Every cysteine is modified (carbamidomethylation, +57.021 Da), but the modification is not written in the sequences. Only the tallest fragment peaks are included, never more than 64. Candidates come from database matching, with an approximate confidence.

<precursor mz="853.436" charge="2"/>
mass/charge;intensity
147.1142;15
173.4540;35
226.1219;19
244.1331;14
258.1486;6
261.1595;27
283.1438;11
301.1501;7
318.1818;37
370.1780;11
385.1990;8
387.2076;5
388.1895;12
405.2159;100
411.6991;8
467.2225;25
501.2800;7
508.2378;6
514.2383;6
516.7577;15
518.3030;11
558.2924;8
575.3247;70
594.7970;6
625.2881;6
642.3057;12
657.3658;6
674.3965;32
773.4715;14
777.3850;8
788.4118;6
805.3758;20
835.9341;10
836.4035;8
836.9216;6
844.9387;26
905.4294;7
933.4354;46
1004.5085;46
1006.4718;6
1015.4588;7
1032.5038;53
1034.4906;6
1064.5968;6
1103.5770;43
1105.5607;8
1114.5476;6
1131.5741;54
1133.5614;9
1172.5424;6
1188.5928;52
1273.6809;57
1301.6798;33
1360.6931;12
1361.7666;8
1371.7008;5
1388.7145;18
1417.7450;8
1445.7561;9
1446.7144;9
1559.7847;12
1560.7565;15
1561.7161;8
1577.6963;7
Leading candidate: NNREQYQVVGISGNK [99%]
Matched intensity: 78%
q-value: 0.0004
Species: Fusobacterium nucleatum
Order taken from the database: N1-R3
Fragment assignments: 147.11 = y1; 244.13 = y2-NH3; 258.15 = internal GIS; 261.16 = y2; 318.18 = y3; 385.20 = b3; 387.21 = y4-H2O; 388.19 = y4-NH3; 405.22 = y4; 467.22 = b7^2; 501.28 = y5-NH3; 508.24 = b8-NH3^2; 514.24 = b4; 516.76 = b8^2; 518.30 = y5; 558.29 = y6-NH3; 575.32 = y6; 594.80 = b10^2; 642.31 = b5; 657.37 = y7-NH3; 674.40 = y7; 773.47 = y8; 805.38 = b6; 844.94 = parent-NH3^2; 933.44 = b7; 1004.51 = a8; 1032.50 = b8; 1064.60 = y10; 1103.58 = a9; 1114.55 = b9-NH3; 1131.57 = b9; 1188.59 = b10; 1273.68 = a11; 1301.68 = b11; 1371.70 = b12-NH3; 1388.71 = b12; 1559.78 = b14

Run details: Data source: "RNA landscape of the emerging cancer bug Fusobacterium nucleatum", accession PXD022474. Derived from Fusobacterium nucleatum subsp. nucleatum ATCC 23726. Recorded for this sample: strain: ATCC 23726. The proteins had been digested by trypsin. Acquired on Orbitrap Fusion with HCD.